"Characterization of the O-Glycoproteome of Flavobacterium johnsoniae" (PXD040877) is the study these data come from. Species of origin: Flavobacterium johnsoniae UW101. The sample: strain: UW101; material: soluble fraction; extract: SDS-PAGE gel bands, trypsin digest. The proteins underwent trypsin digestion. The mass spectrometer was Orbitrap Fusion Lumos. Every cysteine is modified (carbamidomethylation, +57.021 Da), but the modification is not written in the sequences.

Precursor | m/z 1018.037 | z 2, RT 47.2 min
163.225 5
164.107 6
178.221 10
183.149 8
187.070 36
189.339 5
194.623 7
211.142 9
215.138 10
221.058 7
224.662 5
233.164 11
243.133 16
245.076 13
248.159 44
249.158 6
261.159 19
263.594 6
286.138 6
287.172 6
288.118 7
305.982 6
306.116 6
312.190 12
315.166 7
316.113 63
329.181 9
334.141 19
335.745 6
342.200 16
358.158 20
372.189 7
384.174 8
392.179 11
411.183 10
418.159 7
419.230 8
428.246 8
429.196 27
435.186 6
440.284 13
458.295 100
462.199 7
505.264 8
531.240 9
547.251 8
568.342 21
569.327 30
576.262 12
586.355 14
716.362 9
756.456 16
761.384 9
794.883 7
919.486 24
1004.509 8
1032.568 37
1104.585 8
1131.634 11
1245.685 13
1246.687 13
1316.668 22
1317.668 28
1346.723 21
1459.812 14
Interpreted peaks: 183.149 [internal PI-28], 187.070 [b2], 211.142 [internal PI], 215.138 [internal LT], 221.058 [internal M(+31.99)G], 233.164 [internal LF-28], 243.133 [internal EL], 245.076 [internal DE], 248.159 [y2], 261.159 [internal LF], 288.118 [a3], 312.190 [internal PIT], 315.166 [internal TNV], 316.113 [b3], 329.181 [internal LTN], 334.141 [internal IM(+31.99)G], 358.158 [internal DEL], 411.183 [b4-18], 428.246 [internal LTNV], 429.196 [b4], 440.284 [y4-18], 458.295 [y4], 462.199 [internal M(+31.99)GIQ], 568.342 [y5-18], 569.327 [y5-17], 576.262 [b5], 586.355 [y5], 756.456 [y7], 919.486 [y8], 1032.568 [y9], 1131.634 [y10], 1245.685 [y11], 1246.687 [y11+i], 1346.723 [y12], 1459.812 [y13]
Ranked matches:
1. ADELFLTNVIM(+31.99)GIQPITK - highly likely, 90%
PTMs: dioxidation on M11
Share of listed intensity explained: 73%
Cleavages seen: 13 of 17
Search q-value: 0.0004
Protein match: branched-chain-amino-acid transaminase (Fjoh_0141, A5FNP0)
Residues: 236-253
Organism: Flavobacterium johnsoniae
Measured neutral mass: 2034.059 Da
Stretches of unproven order: A1-D2, G12-I13, P15-I16, T17-K18